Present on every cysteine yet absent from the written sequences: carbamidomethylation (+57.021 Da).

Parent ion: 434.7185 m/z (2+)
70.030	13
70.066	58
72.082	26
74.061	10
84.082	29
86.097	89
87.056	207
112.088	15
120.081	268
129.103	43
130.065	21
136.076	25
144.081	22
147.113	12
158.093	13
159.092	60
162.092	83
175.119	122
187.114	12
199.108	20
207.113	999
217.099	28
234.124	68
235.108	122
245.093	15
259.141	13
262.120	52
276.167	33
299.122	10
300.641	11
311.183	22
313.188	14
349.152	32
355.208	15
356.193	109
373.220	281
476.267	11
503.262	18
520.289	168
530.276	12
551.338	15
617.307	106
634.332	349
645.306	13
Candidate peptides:
* SFNFPTR: secure, 99%
Molecular formula: C40H57N11O11 | Calculated mass: 867.4239 Da | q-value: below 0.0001
Matched peaks: 207.11 a2, 634.33 y5, 373.22 y3, 120.08 F immonium, 87.06 N immonium, 520.29 y4, 235.11 b2, 175.12 y1, 356.19 y3-NH3, 617.31 y5-NH3, 234.12 int FN-CO, 70.07 P immonium, 262.12 int FN, 276.17 y2, 349.15 b3, 217.10 b2-H2O, 199.11 int PT, 503.26 y4-NH3, 355.21 y3-H2O, 112.09 R-NH3 immonium, 158.09 y1-NH3, 259.14 y2-NH3, 74.06 T immonium

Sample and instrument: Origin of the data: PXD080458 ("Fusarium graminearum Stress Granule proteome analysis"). The origin of the sample is Fusarium graminearum. Stress granule-enriched fraction separated by SDS-PAGE; bands excised and trypsin digested; EASY-nLC-1000 with PepMap C18, 90 min gradient; Q Exactive, positive mode, data-dependent top-10 HCD. Sample details: extract: stress granule-enriched fraction. Peptides were produced with trypsin as the protease. The experiment used Q Exactive as its mass spectrometer.